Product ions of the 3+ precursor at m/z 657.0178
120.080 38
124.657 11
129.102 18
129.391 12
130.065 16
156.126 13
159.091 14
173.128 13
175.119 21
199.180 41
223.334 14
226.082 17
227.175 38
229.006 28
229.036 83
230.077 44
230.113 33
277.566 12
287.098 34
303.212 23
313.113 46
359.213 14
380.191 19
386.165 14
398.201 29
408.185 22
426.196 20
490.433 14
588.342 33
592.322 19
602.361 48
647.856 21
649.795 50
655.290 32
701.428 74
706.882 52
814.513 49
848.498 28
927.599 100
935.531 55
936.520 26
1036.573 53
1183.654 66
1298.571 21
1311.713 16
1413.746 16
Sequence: ENSLITQFTSFVAVEKR - secure
Mods: none
Formula: C88H141N23O28
Bonds covered: 10 of 16
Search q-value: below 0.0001
Protein match: Protein mono-ADP-ribosyltransferase PARP4 (PARP4, Q9UKK3)
Species: Homo sapiens
Observed mass: 1968.032 Da
Order not fixed by the main ion series: E1-I5, A13-E15
Peak assignments: 120.080 -> imm F, 175.119 -> y1, 199.180 -> internal-LI-CO, 226.082 -> b2-H2O, 227.175 -> internal-LI, 230.113 -> internal-TQ, 303.212 -> y2, 313.113 -> b3-H2O, 426.196 -> b4-H2O, 592.322 -> y10²⁺, 602.361 -> y5, 701.428 -> y6, 706.882 -> y12²⁺, 848.498 -> y7, 935.531 -> y8, 1036.573 -> y9, 1183.654 -> y10, 1311.713 -> y11
Probably co-isolated: NDGVLLLQALTR (2+), giving 230.077 -> b2, 287.098 -> b3, 386.165 -> b4, 588.342 -> y5, 814.513 -> y7, 927.599 -> y8

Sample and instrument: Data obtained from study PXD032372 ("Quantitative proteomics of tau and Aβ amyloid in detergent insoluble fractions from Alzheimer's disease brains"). The sample material stems from Homo sapiens. Sample details: material: frontal cortex; clinical group: Alzheimer's disease. Digested with trypsin. Acquisition: HCD on Orbitrap Eclipse.